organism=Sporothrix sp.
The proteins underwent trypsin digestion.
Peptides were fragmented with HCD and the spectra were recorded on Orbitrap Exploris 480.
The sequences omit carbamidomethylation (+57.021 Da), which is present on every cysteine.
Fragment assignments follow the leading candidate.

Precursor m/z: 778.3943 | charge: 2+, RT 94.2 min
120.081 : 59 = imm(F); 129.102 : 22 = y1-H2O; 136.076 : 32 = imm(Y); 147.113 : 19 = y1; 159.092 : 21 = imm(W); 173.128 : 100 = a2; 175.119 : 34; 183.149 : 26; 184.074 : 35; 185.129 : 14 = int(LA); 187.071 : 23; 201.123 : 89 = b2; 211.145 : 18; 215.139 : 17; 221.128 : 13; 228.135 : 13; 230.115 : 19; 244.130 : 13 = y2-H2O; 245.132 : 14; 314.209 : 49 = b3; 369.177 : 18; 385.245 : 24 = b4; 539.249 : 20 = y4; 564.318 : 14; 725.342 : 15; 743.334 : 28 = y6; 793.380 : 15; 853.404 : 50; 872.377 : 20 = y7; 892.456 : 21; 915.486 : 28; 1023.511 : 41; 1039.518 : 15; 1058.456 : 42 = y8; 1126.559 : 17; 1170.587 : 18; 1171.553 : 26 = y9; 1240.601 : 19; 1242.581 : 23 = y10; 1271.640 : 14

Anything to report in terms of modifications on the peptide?
Nope.

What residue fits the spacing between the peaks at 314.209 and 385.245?
A residue mass of 71.037, that of alanine (A), matches the observed gap of 71.036.

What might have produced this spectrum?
{"SLLALWEGFYNDK": "very high"}
Probably mixed in: EGVTFGIGASFDTQK (2+), giving b2 187.07, y6 725.34, y8 853.40, y10 1023.51, y11 1170.59